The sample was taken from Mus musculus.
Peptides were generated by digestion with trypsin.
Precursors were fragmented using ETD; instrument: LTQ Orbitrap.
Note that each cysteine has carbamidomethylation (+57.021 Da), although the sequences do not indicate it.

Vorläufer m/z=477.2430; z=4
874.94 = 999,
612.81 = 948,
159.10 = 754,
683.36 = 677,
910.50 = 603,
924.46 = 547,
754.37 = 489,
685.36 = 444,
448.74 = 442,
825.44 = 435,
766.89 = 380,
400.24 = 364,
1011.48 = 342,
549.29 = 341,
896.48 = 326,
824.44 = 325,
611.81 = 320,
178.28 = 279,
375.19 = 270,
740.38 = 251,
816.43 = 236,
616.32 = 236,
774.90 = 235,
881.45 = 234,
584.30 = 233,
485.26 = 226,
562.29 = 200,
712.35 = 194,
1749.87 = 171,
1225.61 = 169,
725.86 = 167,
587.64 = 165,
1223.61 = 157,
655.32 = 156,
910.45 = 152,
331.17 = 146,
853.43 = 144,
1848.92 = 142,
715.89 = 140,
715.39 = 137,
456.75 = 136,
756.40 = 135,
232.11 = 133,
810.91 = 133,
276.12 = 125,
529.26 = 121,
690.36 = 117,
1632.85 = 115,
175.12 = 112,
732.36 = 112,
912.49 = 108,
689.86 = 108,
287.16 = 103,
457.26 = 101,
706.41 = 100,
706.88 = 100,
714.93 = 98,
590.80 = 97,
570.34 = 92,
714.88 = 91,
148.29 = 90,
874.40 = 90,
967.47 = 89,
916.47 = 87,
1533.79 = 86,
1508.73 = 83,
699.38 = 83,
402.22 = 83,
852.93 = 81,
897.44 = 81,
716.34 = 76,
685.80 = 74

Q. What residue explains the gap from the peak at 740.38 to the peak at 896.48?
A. Subtraction gives 156.10, which matches the residue mass of arginine (R) (156.10).

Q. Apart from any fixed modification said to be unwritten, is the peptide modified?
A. No modifications to list.

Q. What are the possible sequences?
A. EEVGPRDPGGRGEPGLQR, 99%

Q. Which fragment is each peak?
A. 175.12 y1, 570.34 y5, 699.38 y6, 756.40 y7, 159.10 z1, 287.16 z2, 400.24 z3, 457.26 z4, 683.36 z6, 740.38 z7, 896.48 z8, 448.74 z8++, 611.81 z12++, 689.86 z13++, 766.89 z15++, 816.43 z16++, 587.64 z17+++, 276.12 c2, 375.19 c3, 529.26 c5, 685.36 c6, 897.44 c8, 1011.48 c10, 584.30 c11++, 612.81 c12++, 725.86 c14++, 754.37 c15++, 810.91 c16++, 874.94 c17++, 1223.61 z12+H, 1533.79 z15+H, 1632.85 z16+H, 690.36 z13++ isotope

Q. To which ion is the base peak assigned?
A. The peak at m/z 874.94 is assigned to c17++, which represents the first 17 residues (EEVGPRDPGGRGEPGLQ), charge 2+.

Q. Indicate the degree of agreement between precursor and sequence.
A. Error -1.3 ppm vs. calculated m/z 477.2436.

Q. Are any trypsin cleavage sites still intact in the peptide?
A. The chain stayed uncut after R6 and R11, which makes 2.

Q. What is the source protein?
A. SRC kinase signaling inhibitor 1 (Srcin1, A0A140LHX7), residues 28 to 45.